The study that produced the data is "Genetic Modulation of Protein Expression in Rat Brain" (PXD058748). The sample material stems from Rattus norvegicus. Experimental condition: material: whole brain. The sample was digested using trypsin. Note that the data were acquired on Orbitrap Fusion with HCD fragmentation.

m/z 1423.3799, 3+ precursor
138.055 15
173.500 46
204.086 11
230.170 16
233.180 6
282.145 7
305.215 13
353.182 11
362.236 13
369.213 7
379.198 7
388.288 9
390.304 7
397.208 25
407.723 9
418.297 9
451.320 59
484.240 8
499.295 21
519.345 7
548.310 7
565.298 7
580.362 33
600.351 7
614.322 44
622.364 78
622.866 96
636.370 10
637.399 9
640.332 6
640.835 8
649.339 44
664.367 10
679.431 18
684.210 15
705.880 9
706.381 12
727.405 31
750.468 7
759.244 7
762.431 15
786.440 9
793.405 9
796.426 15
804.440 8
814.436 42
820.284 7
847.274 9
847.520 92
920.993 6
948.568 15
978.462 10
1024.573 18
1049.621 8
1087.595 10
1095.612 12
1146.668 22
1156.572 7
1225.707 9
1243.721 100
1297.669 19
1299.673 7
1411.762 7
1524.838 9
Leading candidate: (+304.21)-GHDLSPLASDILTNTSGSM(+15.99)DEGDDYLPPTTPAVEK(+304.21) (90%)
Calculated monoisotopic mass: 4267.0975 Da
Mass error: +4.8 ppm
Explained intensity: 75%
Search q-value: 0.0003
Measured neutral mass: 4267.118 Da
Annotated peaks:
whole tag: 305.22
b(1): 362.24
int(SPLA): 369.21
int(PPTT): 397.21
b(5)^2+: 407.72
y(1): 451.32
int(PLASD): 484.24
b(2): 499.30
b(8)^2+: 548.31
int(PPTTPA): 565.30
y(2): 580.36
b(3): 614.32
y(9)^2+: 622.36
y(9)^2+ isotope: 622.87
b(10)-18^2+: 640.33
b(10)-18^2+ isotope: 640.84
b(10)^2+: 649.34
y(3): 679.43
b(11)^2+: 705.88
b(11)^2+ isotope: 706.38
b(4): 727.41
y(4): 750.47
a(5): 786.44
b(5)-18: 796.43
b(5): 814.44
y(5): 847.52
y(6): 948.57
b(7): 1024.57
y(7): 1049.62
b(8): 1095.61
y(8): 1146.67
y(9)-18: 1225.71
y(9): 1243.72
b(10): 1297.67